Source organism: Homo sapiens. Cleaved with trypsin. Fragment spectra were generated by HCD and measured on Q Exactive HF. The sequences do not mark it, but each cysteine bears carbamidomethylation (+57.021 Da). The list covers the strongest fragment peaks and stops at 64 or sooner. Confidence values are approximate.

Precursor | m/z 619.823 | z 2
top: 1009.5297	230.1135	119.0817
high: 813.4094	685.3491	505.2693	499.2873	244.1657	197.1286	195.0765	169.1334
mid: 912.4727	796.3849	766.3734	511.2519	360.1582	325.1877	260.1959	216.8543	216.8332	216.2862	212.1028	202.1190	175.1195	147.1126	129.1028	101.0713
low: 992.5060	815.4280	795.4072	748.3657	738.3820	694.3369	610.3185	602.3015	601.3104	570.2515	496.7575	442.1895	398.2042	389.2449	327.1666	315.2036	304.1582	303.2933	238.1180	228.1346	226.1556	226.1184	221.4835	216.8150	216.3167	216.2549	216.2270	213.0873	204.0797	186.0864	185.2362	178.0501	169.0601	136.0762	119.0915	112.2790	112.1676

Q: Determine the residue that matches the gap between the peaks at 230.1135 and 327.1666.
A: Subtraction gives 97.0531, which matches the residue mass of proline (P) (97.0528).

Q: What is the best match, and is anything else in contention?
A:
* TQPVQGEPSAPK, 99%

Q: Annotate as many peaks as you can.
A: immonium Q 101.0713; y_1-H2O 129.1028; y_1 147.1126; int(PV-CO) 169.1334; int(QG) 186.0864; int(PV) 197.1286; a_2 202.1190; b_2-H2O 212.1028; b_2-NH3 213.0873; int(QP) 226.1184; y_2-H2O 226.1556; int(VQ) 228.1346; b_2 230.1135; y_2 244.1657; y_3 315.2036; int(QPV) 325.1877; b_3 327.1666; y_8-H2O^2+ 398.2042; y_10-NH3^2+ 496.7575; y_5 499.2873; y_10^2+ 505.2693; int(PVQGE) 511.2519; y_6-H2O 610.3185; y_7 685.3491; y_8-NH3 796.3849; y_8 813.4094; y_9 912.4727; y_10-NH3 992.5060; y_10 1009.5297